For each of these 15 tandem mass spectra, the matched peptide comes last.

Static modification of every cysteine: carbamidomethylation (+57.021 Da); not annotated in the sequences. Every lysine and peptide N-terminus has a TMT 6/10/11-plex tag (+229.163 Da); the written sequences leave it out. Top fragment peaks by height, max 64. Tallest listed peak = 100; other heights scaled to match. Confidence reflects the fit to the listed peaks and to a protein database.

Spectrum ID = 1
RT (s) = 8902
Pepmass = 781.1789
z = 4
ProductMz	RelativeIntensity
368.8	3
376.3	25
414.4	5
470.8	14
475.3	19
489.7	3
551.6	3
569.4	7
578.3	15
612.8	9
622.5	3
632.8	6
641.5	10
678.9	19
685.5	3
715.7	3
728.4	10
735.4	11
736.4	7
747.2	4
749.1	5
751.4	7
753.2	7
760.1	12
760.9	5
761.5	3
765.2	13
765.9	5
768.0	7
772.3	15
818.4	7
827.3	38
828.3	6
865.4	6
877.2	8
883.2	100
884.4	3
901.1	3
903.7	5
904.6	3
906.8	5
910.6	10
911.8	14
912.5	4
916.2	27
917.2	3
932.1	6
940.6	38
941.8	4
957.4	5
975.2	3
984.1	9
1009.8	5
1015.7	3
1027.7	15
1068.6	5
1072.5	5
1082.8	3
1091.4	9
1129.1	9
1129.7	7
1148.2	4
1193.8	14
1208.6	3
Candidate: EQQIVIQSSGGLSKDDIENM[+15.9949]VK
Estimated confidence: 99%
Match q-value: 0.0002; Observed mass: 3120.686 Da
Ions assigned:
| m/z | ion |
|---|---|
| 368.8 | y4^2 |
| 376.3 | y1 |
| 470.8 | b6^2 |
| 475.3 | y2 |
| 578.3 | b8^2 |
| 678.9 | b11^2 |
| 728.4 | b4 |
| 735.4 | b12^2 |
| 827.3 | y10^2 or b5 |
| 865.4 | y5 |
| 883.2 | y11^2 |
| 911.8 | y12^2 |
| 940.6 | y13^2 or b6 |
| 984.1 | y14^2 |
| 1027.7 | y15^2 |
| 1068.6 | b7 |
| 1091.4 | y16^2 |
| 1129.1 | b17^2 |
| 1148.2 | y17^2 |
| 1193.8 | b18^2 |
| 1208.6 | y8 |

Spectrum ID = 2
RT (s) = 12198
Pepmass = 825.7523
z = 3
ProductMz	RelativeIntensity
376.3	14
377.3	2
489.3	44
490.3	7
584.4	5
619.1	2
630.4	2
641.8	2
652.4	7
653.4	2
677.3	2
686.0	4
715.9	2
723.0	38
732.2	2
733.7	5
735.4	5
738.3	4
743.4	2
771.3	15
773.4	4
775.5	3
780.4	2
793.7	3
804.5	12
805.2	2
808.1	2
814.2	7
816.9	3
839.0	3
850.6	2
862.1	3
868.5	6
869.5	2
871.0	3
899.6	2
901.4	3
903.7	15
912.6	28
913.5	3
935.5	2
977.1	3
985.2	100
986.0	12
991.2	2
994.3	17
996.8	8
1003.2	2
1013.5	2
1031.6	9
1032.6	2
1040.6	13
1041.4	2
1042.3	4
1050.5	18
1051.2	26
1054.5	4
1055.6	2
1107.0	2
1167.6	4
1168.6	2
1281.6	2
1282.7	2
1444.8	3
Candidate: AAFYEDQINYYDTYIK
Estimated confidence: 99%
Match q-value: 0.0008; Observed mass: 2474.235 Da
Ions assigned:
| m/z | ion |
|---|---|
| 376.3 | y1 |
| 489.3 | y2 |
| 490.3 | y2 iso1 |
| 584.4 | b8^2 |
| 652.4 | y3 |
| 653.4 | y3 iso1 |
| 723.0 | b10^2 |
| 735.4 | y4-H2O |
| 775.5 | y10^2 |
| 804.5 | b11^2 |
| 862.1 | b12^2 |
| 868.5 | y5 |
| 869.5 | y5 iso1 |
| 903.7 | b13-H2O^2 |
| 912.6 | b13^2 |
| 985.2 | b14-H2O^2 |
| 994.3 | b14^2 |
| 1013.5 | y6-H2O |
| 1031.6 | y6 |
| 1032.6 | y6 iso1 |
| 1050.5 | b15^2 |
| 1054.5 | b7 |
| 1055.6 | b7 iso1 |
| 1167.6 | b8 |
| 1168.6 | b8 iso1 |
| 1281.6 | b9 |
| 1282.7 | b9 iso1 |
| 1444.8 | b10 |

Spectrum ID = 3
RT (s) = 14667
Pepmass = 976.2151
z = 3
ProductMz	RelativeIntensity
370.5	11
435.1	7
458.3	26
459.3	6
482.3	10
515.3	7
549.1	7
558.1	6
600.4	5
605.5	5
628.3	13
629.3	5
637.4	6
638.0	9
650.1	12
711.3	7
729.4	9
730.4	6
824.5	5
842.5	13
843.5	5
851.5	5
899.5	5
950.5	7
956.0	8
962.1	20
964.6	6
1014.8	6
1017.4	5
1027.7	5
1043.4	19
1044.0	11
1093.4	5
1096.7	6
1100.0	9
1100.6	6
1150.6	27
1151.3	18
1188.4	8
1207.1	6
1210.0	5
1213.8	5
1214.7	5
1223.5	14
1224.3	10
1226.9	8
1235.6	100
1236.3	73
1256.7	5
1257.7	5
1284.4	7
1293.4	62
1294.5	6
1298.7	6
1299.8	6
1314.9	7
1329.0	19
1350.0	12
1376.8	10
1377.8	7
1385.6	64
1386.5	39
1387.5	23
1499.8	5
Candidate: IDGITIGQSLAILEYLEETRPIPR
Estimated confidence: 99%
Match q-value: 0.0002; Observed mass: 2925.623 Da
Ions assigned:
| m/z | ion |
|---|---|
| 370.5 | y6^2 |
| 458.3 | b2 |
| 459.3 | b2 iso1 |
| 482.3 | y4 |
| 515.3 | b3 |
| 628.3 | b4 |
| 629.3 | b4 iso1 |
| 637.4 | y10^2 |
| 650.1 | b11^2 |
| 711.3 | b5-H2O |
| 729.4 | b5 |
| 824.5 | b6-H2O |
| 842.5 | b6 |
| 843.5 | b6 iso1 |
| 851.5 | y7-NH3 |
| 899.5 | b7 |
| 950.5 | y16^2 |
| 1027.7 | b8 |
| 1043.4 | y18^2 |
| 1100.0 | y19^2 |
| 1150.6 | y20^2 |
| 1207.1 | y21^2 |
| 1223.5 | b20^2 |
| 1235.6 | y22^2 |
| 1256.7 | y10-NH3 |
| 1257.7 | y10-NH3 iso1 |
| 1298.7 | b11 |
| 1299.8 | b11 iso1 |
| 1376.8 | b23^2 |

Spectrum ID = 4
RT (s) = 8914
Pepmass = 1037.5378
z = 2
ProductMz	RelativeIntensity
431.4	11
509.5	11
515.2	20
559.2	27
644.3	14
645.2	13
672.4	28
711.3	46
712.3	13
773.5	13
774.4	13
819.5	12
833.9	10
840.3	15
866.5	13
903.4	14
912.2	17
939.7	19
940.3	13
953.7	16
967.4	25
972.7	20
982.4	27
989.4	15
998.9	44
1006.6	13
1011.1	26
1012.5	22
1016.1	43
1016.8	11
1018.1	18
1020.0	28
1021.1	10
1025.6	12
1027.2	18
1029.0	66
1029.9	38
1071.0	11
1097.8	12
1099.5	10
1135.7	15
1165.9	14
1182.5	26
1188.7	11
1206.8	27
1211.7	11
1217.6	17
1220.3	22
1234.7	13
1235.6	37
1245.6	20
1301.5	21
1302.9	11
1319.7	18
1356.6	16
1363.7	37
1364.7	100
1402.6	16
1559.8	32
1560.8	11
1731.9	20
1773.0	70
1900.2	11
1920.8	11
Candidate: NSQLTGGFTVEPVPDGAR
Estimated confidence: 99%
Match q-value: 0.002; Observed mass: 2073.061 Da
Ions assigned:
| m/z | ion |
|---|---|
| 515.2 | y5 |
| 559.2 | b3 |
| 672.4 | b4 |
| 711.3 | y7 |
| 712.3 | y7 iso1 |
| 773.5 | b5 |
| 840.3 | y8 |
| 1006.6 | a8 |
| 1029.0 | precursor-H2O^2 |
| 1135.7 | b9 |
| 1217.6 | b10-NH3 |
| 1234.7 | b10 |
| 1301.5 | y13 |
| 1363.7 | b11 |
| 1402.6 | y14 |
| 1559.8 | b13 |
| 1560.8 | b13 iso1 |

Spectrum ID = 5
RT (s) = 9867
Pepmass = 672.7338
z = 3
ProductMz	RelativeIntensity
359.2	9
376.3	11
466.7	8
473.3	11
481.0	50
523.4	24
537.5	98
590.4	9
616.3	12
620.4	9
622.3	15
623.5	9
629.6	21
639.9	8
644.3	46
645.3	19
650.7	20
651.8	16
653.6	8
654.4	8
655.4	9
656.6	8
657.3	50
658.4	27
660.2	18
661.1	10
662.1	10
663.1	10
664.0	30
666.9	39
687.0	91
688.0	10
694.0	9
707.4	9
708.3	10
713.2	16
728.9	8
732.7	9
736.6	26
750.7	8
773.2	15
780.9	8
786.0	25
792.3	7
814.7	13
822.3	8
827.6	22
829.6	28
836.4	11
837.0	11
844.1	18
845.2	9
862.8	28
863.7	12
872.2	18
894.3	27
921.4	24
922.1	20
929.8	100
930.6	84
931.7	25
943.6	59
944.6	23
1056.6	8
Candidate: ELMKLPSDVVTAVR
Estimated confidence: 99%
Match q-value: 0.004; Observed mass: 2015.180 Da
Ions assigned:
| m/z | ion |
|---|---|
| 359.2 | b1 |
| 481.0 | b4^2 |
| 537.5 | b5^2 |
| 629.6 | b7^2 |
| 644.3 | y6 |
| 645.3 | y6 iso1 |
| 666.9 | precursor-H2O^3 |
| 687.0 | b8^2 |
| 707.4 | y11^2 |
| 736.6 | b9^2 |
| 773.2 | y12^2 |
| 786.0 | b10^2 |
| 829.6 | y13^2 |
| 836.4 | b11^2 |
| 872.2 | b12^2 |
| 943.6 | y9 |
| 944.6 | y9 iso1 |
| 1056.6 | y10 |

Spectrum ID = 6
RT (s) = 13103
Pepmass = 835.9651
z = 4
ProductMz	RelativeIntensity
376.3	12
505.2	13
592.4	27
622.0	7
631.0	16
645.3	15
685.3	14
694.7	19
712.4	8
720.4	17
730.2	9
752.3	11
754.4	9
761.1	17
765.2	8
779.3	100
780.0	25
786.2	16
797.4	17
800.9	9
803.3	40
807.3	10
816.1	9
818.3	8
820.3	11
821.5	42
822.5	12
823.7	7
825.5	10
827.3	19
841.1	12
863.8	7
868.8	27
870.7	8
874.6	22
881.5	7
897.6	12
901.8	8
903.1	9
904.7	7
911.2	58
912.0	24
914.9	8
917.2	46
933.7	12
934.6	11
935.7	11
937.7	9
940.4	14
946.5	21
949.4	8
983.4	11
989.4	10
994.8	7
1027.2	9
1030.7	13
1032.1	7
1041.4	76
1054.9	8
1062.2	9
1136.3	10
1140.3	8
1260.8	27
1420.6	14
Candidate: ISIVVETVYTHVLHPYPTQITQSEK
Estimated confidence: 99%
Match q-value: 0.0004; Observed mass: 3339.831 Da
Ions assigned:
| m/z | ion |
|---|---|
| 376.3 | y1 |
| 505.2 | y2 |
| 592.4 | y3 |
| 631.0 | y9^2 |
| 694.7 | b16^3 |
| 712.4 | y10^2 |
| 720.4 | y4 |
| 761.1 | y11^2 |
| 786.2 | b12^2 |
| 803.3 | b19^3 |
| 821.5 | y5 |
| 822.5 | y5 iso1 |
| 841.1 | b20^3 |
| 870.7 | b6 |
| 911.2 | b14^2 |
| 917.2 | b22^3 |
| 933.7 | y22^3 |
| 935.7 | y14^2 |
| 946.5 | b23^3 |
| 989.4 | b24^3 |
| 1032.1 | b16-H2O^2 |
| 1041.4 | b16^2 |
| 1054.9 | y16^2 |
| 1136.3 | y17^2 |
| 1140.3 | b18^2 |
| 1260.8 | y9 or b20^2 |

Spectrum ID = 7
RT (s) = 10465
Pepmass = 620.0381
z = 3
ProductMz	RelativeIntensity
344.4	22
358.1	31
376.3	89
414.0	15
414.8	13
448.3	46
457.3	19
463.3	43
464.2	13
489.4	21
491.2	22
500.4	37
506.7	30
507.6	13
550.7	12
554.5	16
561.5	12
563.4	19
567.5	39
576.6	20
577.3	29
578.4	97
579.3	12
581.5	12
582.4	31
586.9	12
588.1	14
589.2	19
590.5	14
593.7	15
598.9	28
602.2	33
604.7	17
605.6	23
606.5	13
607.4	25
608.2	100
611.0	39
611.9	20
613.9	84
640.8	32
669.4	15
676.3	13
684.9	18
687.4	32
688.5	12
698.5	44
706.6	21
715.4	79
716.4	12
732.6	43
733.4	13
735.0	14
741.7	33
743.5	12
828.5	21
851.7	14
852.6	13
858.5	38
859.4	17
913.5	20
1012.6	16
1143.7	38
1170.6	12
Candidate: VLTSLTSVLHDSK
Estimated confidence: 99%
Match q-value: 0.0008; Observed mass: 1857.092 Da
Ions assigned:
| m/z | ion |
|---|---|
| 376.3 | y1 |
| 457.3 | b7-H2O^2 |
| 463.3 | y2 |
| 506.7 | b8-H2O^2 |
| 563.4 | b9-H2O^2 |
| 578.4 | y3 |
| 579.3 | y3 iso1 |
| 613.9 | precursor-H2O^3 |
| 640.8 | b10^2 |
| 698.5 | b11^2 |
| 715.4 | y4 |
| 716.4 | y4 iso1 |
| 741.7 | b12^2 |
| 743.5 | b5 |
| 828.5 | y5 |
| 913.5 | b7-H2O |
| 1012.6 | b8-H2O |
| 1143.7 | b9 |

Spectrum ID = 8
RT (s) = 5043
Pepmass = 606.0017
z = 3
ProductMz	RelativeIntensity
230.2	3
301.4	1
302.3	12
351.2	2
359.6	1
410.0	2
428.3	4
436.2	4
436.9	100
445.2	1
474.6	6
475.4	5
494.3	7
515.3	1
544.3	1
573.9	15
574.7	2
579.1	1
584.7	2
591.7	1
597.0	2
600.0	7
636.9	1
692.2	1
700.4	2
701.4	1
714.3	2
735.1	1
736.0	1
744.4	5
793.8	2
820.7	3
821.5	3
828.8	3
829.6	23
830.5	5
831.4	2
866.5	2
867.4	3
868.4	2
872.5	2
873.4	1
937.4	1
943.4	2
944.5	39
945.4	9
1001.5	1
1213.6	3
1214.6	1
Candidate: VSQGVEDGPDAKR
Estimated confidence: 99%
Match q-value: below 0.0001; Observed mass: 1814.983 Da
Ions assigned:
| m/z | ion |
|---|---|
| 302.3 | y3^2 |
| 436.9 | y6^2 |
| 494.3 | y7^2 |
| 744.4 | y12^2 |
| 821.5 | b12^2 |
| 829.6 | b6 |
| 830.5 | b6 iso1 |
| 944.5 | b7 |
| 945.4 | b7 iso1 |
| 1213.6 | b10 |
| 1214.6 | b10 iso1 |

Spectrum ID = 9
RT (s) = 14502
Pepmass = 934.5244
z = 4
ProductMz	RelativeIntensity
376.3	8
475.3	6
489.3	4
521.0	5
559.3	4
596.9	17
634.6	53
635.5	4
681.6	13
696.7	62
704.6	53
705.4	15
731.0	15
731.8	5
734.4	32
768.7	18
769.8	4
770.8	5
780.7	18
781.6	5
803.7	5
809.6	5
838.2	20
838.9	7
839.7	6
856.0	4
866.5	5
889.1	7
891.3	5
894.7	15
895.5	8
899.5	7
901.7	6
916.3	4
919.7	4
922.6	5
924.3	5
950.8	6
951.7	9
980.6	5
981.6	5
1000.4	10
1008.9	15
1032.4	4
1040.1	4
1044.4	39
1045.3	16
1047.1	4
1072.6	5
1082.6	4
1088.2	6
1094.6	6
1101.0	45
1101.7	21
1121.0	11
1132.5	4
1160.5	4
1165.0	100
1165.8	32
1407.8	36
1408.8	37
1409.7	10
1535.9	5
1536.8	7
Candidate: DKTISSSLAVVDLIDAIQPGCINYDLVK
Estimated confidence: 99%
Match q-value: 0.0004; Observed mass: 3734.068 Da
Ions assigned:
| m/z | ion |
|---|---|
| 376.3 | y1 |
| 475.3 | y2 |
| 681.6 | b9^2 |
| 704.6 | y10^2 |
| 731.0 | b10^2 |
| 768.7 | y11^2 |
| 780.7 | b11^2 |
| 803.7 | b3 |
| 838.2 | b12^2 |
| 866.5 | y5 |
| 894.7 | b13^2 |
| 980.6 | y6 |
| 1000.4 | b15-NH3^2 |
| 1008.9 | b15^2 |
| 1044.4 | b16^2 |
| 1072.6 | b6-H2O |
| 1101.0 | b17^2 |
| 1165.0 | b18^2 |
| 1407.8 | y10 |
| 1408.8 | y10 iso1 |
| 1535.9 | y11 |

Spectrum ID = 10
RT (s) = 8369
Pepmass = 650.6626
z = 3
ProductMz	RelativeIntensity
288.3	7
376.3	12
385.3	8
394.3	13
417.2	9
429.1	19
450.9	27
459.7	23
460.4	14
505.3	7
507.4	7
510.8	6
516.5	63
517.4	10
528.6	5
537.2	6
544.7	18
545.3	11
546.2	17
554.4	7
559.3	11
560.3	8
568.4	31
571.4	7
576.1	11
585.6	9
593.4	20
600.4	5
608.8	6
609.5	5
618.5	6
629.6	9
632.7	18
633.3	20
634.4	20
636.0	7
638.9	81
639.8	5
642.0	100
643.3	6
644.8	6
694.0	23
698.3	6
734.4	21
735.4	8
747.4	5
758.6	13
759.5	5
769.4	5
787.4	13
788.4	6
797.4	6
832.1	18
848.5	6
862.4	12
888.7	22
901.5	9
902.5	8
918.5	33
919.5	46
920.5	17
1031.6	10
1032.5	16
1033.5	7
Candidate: NEVNTMLGQSTEELR
Estimated confidence: 99%
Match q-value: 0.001; Observed mass: 1948.966 Da
Ions assigned:
| m/z | ion |
|---|---|
| 288.3 | y2 |
| 394.3 | b5^2 |
| 417.2 | y3 |
| 460.4 | y8^2 |
| 507.4 | b7-H2O^2 |
| 516.5 | b7^2 |
| 544.7 | b8^2 |
| 546.2 | y4 |
| 608.8 | b9^2 |
| 633.3 | y11^2 |
| 694.0 | b11-H2O^2 |
| 734.4 | y6 |
| 735.4 | y6 iso1 |
| 758.6 | b12-H2O^2 |
| 769.4 | b5-H2O |
| 787.4 | b5 |
| 788.4 | b5 iso1 |
| 832.1 | b13^2 |
| 862.4 | y7 |
| 888.7 | b14^2 |
| 901.5 | b6-NH3 or y8-H2O |
| 918.5 | b6 |
| 919.5 | y8 |
| 920.5 | y8 iso1 |
| 1031.6 | b7 |
| 1032.5 | y9 |
| 1033.5 | y9 iso1 |

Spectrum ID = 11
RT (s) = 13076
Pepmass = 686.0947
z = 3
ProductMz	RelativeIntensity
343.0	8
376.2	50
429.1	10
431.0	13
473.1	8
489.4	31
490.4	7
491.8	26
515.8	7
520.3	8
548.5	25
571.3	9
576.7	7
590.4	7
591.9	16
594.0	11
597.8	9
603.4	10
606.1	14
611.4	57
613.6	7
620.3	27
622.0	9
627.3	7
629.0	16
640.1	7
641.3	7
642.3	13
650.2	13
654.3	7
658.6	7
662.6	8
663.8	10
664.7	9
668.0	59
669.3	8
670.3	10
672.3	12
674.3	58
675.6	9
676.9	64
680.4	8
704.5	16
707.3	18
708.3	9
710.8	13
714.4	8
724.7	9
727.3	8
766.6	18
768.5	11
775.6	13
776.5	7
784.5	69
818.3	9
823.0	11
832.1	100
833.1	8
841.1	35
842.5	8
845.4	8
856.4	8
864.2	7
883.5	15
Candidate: IGSTPVVVLSGLNTIK
Estimated confidence: 90%
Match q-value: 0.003; Observed mass: 2055.262 Da
Ions assigned:
| m/z | ion |
|---|---|
| 376.2 | y1 |
| 489.4 | y2 |
| 490.4 | y2 iso1 |
| 491.8 | b8^2 |
| 548.5 | b9^2 |
| 590.4 | y3 |
| 591.9 | b10^2 |
| 611.4 | b11-H2O^2 |
| 668.0 | b12-H2O^2 |
| 676.9 | b12^2 |
| 704.5 | y4 |
| 784.5 | b6 or b14^2 |
| 832.1 | b15-H2O^2 |
| 841.1 | b15^2 |
| 883.5 | b7 |

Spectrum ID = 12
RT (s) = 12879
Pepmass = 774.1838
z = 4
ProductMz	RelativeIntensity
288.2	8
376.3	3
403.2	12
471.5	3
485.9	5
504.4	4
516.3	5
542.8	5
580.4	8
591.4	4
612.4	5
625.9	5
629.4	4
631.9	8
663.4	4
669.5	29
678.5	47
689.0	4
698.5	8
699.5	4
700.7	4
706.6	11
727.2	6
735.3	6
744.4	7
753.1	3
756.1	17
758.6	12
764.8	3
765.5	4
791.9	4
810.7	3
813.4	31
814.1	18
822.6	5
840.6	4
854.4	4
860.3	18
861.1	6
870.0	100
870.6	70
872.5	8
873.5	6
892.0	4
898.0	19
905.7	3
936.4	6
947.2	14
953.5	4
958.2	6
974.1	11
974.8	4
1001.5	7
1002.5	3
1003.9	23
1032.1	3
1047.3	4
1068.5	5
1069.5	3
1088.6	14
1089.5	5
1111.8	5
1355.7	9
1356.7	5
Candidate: KGVNLPNTEVDLPGLSEQDLLDLR
Estimated confidence: 99%
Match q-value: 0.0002; Observed mass: 3092.706 Da
Ions assigned:
| m/z | ion |
|---|---|
| 288.2 | y2 |
| 403.2 | y3 |
| 485.9 | b5^2 |
| 516.3 | y4 |
| 591.4 | b7^2 |
| 612.4 | y5-NH3 |
| 629.4 | y5 |
| 669.5 | y12-H2O^2 |
| 678.5 | y12^2 |
| 706.6 | b9^2 |
| 744.4 | y6 |
| 756.1 | b10^2 |
| 813.4 | b11^2 |
| 840.6 | b4-NH3 |
| 854.4 | y7-H2O |
| 870.0 | b12^2 |
| 872.5 | y7 |
| 947.2 | b14^2 |
| 1001.5 | y8 |
| 1002.5 | y8 iso1 |
| 1003.9 | b15^2 |
| 1047.3 | b16^2 |
| 1088.6 | y9 |
| 1089.5 | y9 iso1 |
| 1111.8 | b17^2 |
| 1355.7 | y12 |
| 1356.7 | y12 iso1 |

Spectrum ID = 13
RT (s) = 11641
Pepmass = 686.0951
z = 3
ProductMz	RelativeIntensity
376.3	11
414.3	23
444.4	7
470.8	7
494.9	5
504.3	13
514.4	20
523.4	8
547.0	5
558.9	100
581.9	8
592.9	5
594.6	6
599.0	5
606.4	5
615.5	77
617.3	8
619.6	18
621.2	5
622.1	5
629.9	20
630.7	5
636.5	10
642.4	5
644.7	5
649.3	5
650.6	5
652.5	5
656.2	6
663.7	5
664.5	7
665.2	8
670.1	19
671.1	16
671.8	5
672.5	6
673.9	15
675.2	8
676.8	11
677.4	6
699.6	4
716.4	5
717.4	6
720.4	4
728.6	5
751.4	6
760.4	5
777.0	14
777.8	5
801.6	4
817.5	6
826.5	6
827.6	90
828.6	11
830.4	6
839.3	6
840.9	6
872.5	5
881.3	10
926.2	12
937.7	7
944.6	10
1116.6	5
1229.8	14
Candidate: TVTSVAVTGALPIIQK
Estimated confidence: 90%
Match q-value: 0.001; Observed mass: 2055.263 Da
Ions assigned:
| m/z | ion |
|---|---|
| 376.3 | y1 |
| 414.3 | y5^2 |
| 470.8 | y6^2 |
| 494.9 | b8^2 |
| 504.3 | y2 |
| 514.4 | b9-H2O^2 |
| 523.4 | b9^2 |
| 558.9 | b10^2 |
| 606.4 | b11-H2O^2 |
| 615.5 | b11^2 |
| 617.3 | y3 |
| 717.4 | b5 |
| 777.0 | b14^2 |
| 827.6 | y5 |
| 828.6 | y5 iso1 |
| 1116.6 | b10 |
| 1229.8 | b11 |

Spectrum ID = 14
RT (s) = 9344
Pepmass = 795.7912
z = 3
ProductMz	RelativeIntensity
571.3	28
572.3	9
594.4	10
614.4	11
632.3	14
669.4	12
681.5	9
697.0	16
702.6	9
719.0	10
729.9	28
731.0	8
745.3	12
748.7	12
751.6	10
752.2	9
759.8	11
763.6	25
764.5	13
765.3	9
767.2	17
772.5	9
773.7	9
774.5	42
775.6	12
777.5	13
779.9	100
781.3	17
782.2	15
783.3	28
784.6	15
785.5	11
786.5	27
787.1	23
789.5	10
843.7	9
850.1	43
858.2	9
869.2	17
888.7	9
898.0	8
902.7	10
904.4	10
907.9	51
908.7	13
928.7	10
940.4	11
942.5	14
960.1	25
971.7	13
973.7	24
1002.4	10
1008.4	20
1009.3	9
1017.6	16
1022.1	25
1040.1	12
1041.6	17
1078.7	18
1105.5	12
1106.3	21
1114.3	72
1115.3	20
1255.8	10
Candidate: LTGAGGGGCGITLLKPGLER
Estimated confidence: 99%
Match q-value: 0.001; Observed mass: 2384.352 Da
Ions assigned:
| m/z | ion |
|---|---|
| 571.3 | y5 |
| 850.1 | y14^2 |
| 907.9 | y16^2 or b15^2 |
| 928.7 | y6 |
| 971.7 | y18^2 |
| 1017.6 | b10 |
| 1022.1 | y19^2 |
| 1041.6 | y7 or b18^2 |
| 1106.3 | b19^2 |
| 1255.8 | y9 |

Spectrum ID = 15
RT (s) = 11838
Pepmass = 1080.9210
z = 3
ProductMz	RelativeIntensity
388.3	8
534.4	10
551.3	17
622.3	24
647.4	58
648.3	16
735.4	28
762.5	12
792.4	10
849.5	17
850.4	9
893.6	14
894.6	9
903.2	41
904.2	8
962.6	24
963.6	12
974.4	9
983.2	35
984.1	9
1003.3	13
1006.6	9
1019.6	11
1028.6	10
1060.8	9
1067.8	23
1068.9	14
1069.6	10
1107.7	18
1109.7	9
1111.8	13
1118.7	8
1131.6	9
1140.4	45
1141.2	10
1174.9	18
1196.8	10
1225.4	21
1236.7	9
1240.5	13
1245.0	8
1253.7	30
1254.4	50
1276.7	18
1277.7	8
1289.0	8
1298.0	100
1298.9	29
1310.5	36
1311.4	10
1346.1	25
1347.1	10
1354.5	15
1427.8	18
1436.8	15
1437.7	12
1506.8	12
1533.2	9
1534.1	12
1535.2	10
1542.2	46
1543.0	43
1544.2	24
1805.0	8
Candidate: SAYALGGLGSGICPNKETLMDLGTK
Estimated confidence: 99%
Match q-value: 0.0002; Observed mass: 3239.741 Da
Ions assigned:
| m/z | ion |
|---|---|
| 388.3 | b2 |
| 534.4 | y3 |
| 551.3 | b3 |
| 622.3 | b4 |
| 647.4 | y4 |
| 648.3 | y4 iso1 |
| 735.4 | b5 |
| 762.5 | y5 |
| 792.4 | b6 |
| 849.5 | b7 |
| 850.4 | b7 iso1 |
| 893.6 | y6 |
| 894.6 | y6 iso1 |
| 903.2 | y12^2 |
| 962.6 | b8 |
| 963.6 | b8 iso1 |
| 983.2 | y13^2 |
| 1003.3 | b16^2 |
| 1006.6 | y7 |
| 1019.6 | b9 |
| 1067.8 | b17^2 |
| 1107.7 | y8 |
| 1111.8 | y16^2 |
| 1140.4 | y17^2 |
| 1174.9 | b19^2 |
| 1196.8 | y18^2 |
| 1225.4 | y19^2 |
| 1236.7 | y9 |
| 1240.5 | b20^2 |
| 1253.7 | y20^2 |
| 1276.7 | b12 |
| 1277.7 | b12 iso1 |
| 1298.0 | b21^2 |
| 1310.5 | y21^2 |
| 1354.5 | b22^2 |
| 1436.8 | b13 |
| 1437.7 | b13 iso1 |
| 1805.0 | y12 |

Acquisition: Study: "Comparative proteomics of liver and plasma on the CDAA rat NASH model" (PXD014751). Taxon: Rattus norvegicus. Experimental condition: strain: Han Wistar (RjHan:WI); time: 12 weeks on diet; diet: CDAA and CSAA animals mixed in one TMT plex. Cleavage enzyme: trypsin. Fragmentation: CID; instrument: Orbitrap Fusion Lumos. The fragment scans are low resolution (about ±0.5 m/z).